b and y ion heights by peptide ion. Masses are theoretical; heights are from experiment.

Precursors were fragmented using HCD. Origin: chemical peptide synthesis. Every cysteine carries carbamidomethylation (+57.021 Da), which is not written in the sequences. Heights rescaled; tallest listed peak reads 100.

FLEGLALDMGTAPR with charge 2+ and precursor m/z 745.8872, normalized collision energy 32
931.467=100% [y9]
860.429=59% [y8]
632.318=54% [y6]
747.345=54% [y7]
1101.572=53% [y11]
1230.615=49% [y12]
261.160=44% [b2]
501.278=21% [y5]
272.172=17% [y2]
447.224=15% [b4]
1044.551=14% [y10]
343.209=10% [y3]
390.202=7% [b3]
444.257=5% [y4]
631.345=5% [b6]
175.119=4% [y1]
560.308=4% [b5]
1343.699=2% [y13]

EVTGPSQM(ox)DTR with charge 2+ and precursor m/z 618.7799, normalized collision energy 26
504.724=100% [y9²⁺]
907.394=35% [y8]
1008.441=35% [y9]
425.690=32% [y7²⁺]
454.201=32% [y8²⁺]
850.372=32% [y7]
229.118=14% [b2]
538.229=10% [y4]
666.288=8% [y5]
330.166=7% [b3]
753.320=7% [y6]
276.167=5% [y2]
175.119=3% [y1]
387.187=3% [b4]
554.259=3% [y10²⁺]
391.194=2% [y3]

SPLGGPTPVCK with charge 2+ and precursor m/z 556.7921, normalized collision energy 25
815.408=100% [y8]
513.276=74% [y10²⁺]
185.092=52% [b2]
298.176=41% [b3]
503.265=39% [y4]
758.387=37% [y7]
701.365=34% [y6]
928.492=34% [y9]
307.143=30% [y2]
355.198=28% [b4]
412.219=24% [b5]
464.750=23% [y9²⁺]
147.113=17% [y1]
610.320=14% [b7]
806.441=13% [b9]
966.471=8% [b10]
379.697=5% [y7²⁺]
351.186=4% [y6²⁺]
604.312=3% [y5]
406.212=2% [y3]
509.272=2% [b6]